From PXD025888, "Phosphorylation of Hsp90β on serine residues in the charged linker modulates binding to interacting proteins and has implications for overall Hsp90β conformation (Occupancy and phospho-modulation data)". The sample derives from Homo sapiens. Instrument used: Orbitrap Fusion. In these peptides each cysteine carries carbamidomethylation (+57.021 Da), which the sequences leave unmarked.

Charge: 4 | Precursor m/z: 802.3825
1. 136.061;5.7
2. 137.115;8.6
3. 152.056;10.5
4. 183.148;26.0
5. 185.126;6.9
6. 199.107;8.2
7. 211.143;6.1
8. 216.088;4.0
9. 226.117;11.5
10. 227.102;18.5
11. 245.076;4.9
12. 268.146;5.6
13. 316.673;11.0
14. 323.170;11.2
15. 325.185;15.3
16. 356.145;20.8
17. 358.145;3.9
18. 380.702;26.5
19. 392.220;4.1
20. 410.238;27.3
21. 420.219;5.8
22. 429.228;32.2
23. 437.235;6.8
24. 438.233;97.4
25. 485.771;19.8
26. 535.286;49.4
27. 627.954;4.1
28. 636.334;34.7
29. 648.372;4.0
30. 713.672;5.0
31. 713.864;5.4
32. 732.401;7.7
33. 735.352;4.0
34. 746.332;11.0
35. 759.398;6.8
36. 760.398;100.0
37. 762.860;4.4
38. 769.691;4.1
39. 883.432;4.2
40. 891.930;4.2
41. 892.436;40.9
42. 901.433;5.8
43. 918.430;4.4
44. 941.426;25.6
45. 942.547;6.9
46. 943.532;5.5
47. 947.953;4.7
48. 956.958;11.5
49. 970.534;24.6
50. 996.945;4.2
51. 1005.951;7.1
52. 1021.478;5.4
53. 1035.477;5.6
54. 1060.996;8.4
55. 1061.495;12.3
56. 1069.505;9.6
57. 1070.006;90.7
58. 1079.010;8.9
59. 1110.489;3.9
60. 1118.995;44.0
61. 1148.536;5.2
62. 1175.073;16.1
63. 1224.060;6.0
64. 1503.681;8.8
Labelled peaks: none made
Top hit: unassigned